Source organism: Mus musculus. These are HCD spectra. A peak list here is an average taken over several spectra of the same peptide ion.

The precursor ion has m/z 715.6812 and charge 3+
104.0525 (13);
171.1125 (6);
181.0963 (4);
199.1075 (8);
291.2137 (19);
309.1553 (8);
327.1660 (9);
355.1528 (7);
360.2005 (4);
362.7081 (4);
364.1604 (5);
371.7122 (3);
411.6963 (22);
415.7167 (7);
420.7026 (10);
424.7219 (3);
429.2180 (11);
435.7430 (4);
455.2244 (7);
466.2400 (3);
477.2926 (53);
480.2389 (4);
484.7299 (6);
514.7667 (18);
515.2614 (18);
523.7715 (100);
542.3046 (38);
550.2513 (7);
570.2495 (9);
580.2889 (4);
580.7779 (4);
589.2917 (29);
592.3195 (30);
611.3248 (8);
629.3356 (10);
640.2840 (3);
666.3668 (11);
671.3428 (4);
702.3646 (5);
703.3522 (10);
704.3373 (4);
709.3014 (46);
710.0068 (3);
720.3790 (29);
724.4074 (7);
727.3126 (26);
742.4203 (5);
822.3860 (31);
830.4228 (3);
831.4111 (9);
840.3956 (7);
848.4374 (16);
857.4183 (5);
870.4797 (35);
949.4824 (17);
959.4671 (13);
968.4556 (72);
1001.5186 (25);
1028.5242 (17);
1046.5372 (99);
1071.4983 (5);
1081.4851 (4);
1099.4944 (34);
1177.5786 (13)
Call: (itraq4)-SQS(ph)LSLQMPTQQDWK(itraq4)
Probability correct: 95%
Next best: (itraq4)-S(ph)QSLSLQMPTQQDWK(itraq4), probability 5%
Calculated mass: 2144.0217 Da
Matched intensity: 88%
Bond coverage: 12 of 14
Protein match: AMP deaminase 3 (Ampd3, O08739)
Stretches of unproven order: S1-Q2, S3-L4
Identified fragments, taking the likeliest candidate:
* 523.77 = y(7)++
* 1046.54 = y(7)
* 968.46 = b(7)
* 477.29 = y(2)
* 709.30 = b(5)-H2O
* 542.30 = b(4)-H3PO4
* 870.48 = b(7)-H3PO4
* 1099.49 = b(8)
* 822.39 = b(6)-H2O
* 592.32 = y(3)
* 589.29 = y(8)++
* 720.38 = y(4)
* 727.31 = b(5)
* 1001.52 = b(8)-H3PO4
* 291.21 = y(1)
* 515.26 = y(7)-NH3++
* 514.77 = y(7)-H2O++
* 949.48 = y(6)
* 1028.52 = y(7)-H2O
* 848.44 = y(5)
* 1177.58 = y(8)
* 104.05 = Imm-M
* 429.22 = b(3)-H3PO4
* 703.35 = y(4)-NH3
* 629.34 = b(5)-H3PO4
* 570.25 = PTQQD internal
* 831.41 = y(5)-NH3
* 327.17 = PTQ internal
* 199.11 = PT internal
* 309.16 = PTQ-H2O internal
* 415.72 = y(5)-H2O++
* 840.40 = b(6)
* 455.22 = PTQQ internal
* 171.11 = PT-CO internal
* 742.42 = b(6)-H3PO4
* 702.36 = y(4)-H2O
* 1071.50 = a(8)
* 580.78 = y(8)-NH3++
* 580.29 = y(8)-H2O++
* 360.20 = b(2)
* 1081.49 = b(8)-H2O
* 181.10 = PT-H2O internal
* 466.24 = y(6)-H2O++
* 830.42 = y(5)-H2O
* 710.01 = p-NH3+++
* 640.28 = b(4)
* 424.72 = y(5)++